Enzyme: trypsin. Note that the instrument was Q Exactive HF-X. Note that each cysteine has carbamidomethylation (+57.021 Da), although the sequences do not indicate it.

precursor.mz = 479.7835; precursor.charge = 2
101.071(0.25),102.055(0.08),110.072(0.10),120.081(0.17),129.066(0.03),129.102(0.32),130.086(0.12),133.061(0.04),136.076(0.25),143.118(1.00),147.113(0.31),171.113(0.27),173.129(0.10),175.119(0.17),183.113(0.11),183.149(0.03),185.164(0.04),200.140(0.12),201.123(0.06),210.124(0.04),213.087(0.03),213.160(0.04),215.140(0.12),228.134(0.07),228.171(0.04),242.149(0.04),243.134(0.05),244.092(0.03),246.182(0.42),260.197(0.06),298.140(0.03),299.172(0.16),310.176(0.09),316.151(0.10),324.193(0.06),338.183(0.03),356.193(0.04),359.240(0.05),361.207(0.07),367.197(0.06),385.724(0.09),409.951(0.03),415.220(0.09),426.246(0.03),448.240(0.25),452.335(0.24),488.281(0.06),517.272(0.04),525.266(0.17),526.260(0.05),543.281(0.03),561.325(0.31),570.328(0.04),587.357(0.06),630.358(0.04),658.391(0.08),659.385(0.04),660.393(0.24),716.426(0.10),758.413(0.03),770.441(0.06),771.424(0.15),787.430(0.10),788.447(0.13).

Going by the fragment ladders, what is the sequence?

With a charge of 2+, the precursor at m/z 479.7835 amounts to 957.552 Da as a neutral molecule.

Start at 19.018 (water plus a proton) and follow the y series from the C-terminus:
y1 147.113: +128.095 = K
y2 246.182: +99.069 = V
y3 361.207: +115.025 = D
y4 448.240: +87.033 = S
y5 561.325: +113.085 = L/I
y6 660.393: +99.068 = V
y7 788.447: +128.054 = Q
Whole peptide (MH+) minus the last y ion: 170.11 = a gap that could be A + V, or G + L/I

b-ion series, N-terminus onward, starting at 1.007 (a proton):
b2 171.113: +170.106 = a gap that could be A + V, or G + L/I
b3 299.172: +128.059 = Q

Putting the steps together: (170.106 Da)QVLSDVK. This is not a full sequence. Any L could be I.

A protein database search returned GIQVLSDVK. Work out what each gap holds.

- GI: calculated 170.106, observed 170.106
Total: 957.549 Da calculated, 957.552 Da from the precursor.

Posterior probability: 0.99
Identified fragments: 101.071 imm(Q), 129.102 y1-H2O, 130.086 y1-NH3, 143.118 a2, 147.113 y1, 171.113 b2, 173.129 LS-CO internal, 183.113 LS-H2O internal, 185.164 VL-CO internal, 200.140 QV-CO internal, 201.123 LS internal, 213.160 VL internal, 228.134 QV internal, 228.171 y2-H2O, 242.149 IQ internal, 246.182 y2, 298.140 LSD-H2O internal, 299.172 b3, 316.151 LSD internal, 361.207 y3, 385.724 y7-H2O^2+, 415.220 VLSD internal, 448.240 y4, 561.325 y5, 660.393 y6, 770.441 y7-H2O, 771.424 y7-NH3, 788.447 y7
Probable second peptide in the scan: GIEAVEAIR [z=2] - 175.119 y1, 359.240 y3, 488.281 y4, 658.391 y6, 787.430 y7